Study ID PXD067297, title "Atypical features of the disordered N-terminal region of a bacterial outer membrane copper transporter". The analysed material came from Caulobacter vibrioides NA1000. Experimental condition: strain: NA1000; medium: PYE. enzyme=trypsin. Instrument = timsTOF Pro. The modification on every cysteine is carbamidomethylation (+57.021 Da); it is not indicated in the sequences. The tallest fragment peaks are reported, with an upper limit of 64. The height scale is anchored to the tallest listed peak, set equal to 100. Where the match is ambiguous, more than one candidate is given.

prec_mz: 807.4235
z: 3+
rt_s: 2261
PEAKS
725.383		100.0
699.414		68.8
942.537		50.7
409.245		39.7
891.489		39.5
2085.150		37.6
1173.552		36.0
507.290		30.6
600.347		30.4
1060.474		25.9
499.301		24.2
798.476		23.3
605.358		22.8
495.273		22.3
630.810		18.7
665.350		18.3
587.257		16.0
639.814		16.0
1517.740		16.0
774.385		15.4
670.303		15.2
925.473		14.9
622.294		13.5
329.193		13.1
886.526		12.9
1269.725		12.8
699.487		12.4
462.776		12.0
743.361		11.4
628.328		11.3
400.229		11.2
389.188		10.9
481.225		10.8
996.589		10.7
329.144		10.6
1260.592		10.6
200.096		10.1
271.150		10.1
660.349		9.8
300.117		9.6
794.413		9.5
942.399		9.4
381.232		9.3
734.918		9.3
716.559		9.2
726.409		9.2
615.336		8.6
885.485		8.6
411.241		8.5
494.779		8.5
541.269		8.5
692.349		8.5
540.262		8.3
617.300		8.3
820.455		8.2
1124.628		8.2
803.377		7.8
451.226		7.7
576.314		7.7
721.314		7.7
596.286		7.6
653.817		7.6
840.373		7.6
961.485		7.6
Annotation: 300.12 (b3-H2O), 329.19 (y3), 400.23 (y4), 499.30 (y5), 587.26 (b6), 600.35 (y6), 615.34 (y13^2), 670.30 (b7-H2O), 699.41 (y7), 798.48 (y8), 942.54 (y10), 1060.47 (b11-H2O), 1124.63 (y12-H2O), 1173.55 (b12-H2O), 1260.59 (b13-H2O), 1517.74 (b16-H2O)
Possible identities: {"TSEPATTSTTTLSVTGSVVTVAGPR": "90%"}
Bond coverage: 9 of 24; From protein: Cell division protein DipM (dipM, A0A0H3C9Q9); Position in protein: 270-294; Specificity: one end was not made by the enzyme